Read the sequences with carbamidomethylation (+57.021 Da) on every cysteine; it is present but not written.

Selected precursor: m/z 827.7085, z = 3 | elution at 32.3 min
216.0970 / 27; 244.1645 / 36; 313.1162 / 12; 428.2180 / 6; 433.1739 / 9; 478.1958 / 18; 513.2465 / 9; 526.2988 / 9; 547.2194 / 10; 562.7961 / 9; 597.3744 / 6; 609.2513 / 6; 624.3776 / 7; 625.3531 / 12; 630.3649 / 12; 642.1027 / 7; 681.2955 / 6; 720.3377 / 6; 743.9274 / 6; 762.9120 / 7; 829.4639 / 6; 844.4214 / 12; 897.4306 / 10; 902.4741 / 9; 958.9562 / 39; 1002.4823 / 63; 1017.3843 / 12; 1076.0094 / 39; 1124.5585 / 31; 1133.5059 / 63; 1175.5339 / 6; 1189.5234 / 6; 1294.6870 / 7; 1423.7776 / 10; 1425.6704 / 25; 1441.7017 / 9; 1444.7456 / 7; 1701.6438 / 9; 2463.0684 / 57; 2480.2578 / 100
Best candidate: NTDFSGGDYVDWHEVETVSVPK
Confidence: highly likely, 90%
Mods: none | Elemental formula: C110H157N27O39 | Theoretical neutral mass: 2480.1132 Da | Mass error: -3.8 ppm | Matched intensity: 55% | Bonds covered: 10 of 21 | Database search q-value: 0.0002
Labelled peaks:
216.0970 / 27 (b2); 244.1645 / 36 (y2); 313.1162 / 12 (b3-H2O); 428.2180 / 6 (?); 433.1739 / 9 (?); 478.1958 / 18 (b4); 513.2465 / 9 (?); 526.2988 / 9 (?); 547.2194 / 10 (b5-H2O); 562.7961 / 9 (y10²⁺); 597.3744 / 6 (?); 609.2513 / 6 (?); 624.3776 / 7 (?); 625.3531 / 12 (?); 630.3649 / 12 (y6); 642.1027 / 7 (?); 681.2955 / 6 (?); 720.3377 / 6 (?); 743.9274 / 6 (?); 762.9120 / 7 (y13²⁺); 829.4639 / 6 (?); 844.4214 / 12 (y14²⁺); 897.4306 / 10 (?); 902.4741 / 9 (?); 958.9562 / 39 (y17²⁺); 1002.4823 / 63 (y18²⁺); 1017.3843 / 12 (?); 1076.0094 / 39 (y19²⁺); 1124.5585 / 31 (y10); 1133.5059 / 63 (y20²⁺); 1175.5339 / 6 (y21-NH3²⁺); 1189.5234 / 6 (?); 1294.6870 / 7 (?); 1423.7776 / 10 (?); 1425.6704 / 25 (y12); 1441.7017 / 9 (?); 1444.7456 / 7 (?); 1701.6438 / 9 (?); 2463.0684 / 57 (?); 2480.2578 / 100 (?)

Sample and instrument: The material is from Klebsiella pneumoniae subsp. pneumoniae KP5-1. The proteins had been digested by trypsin. Acquired on TripleTOF 5600.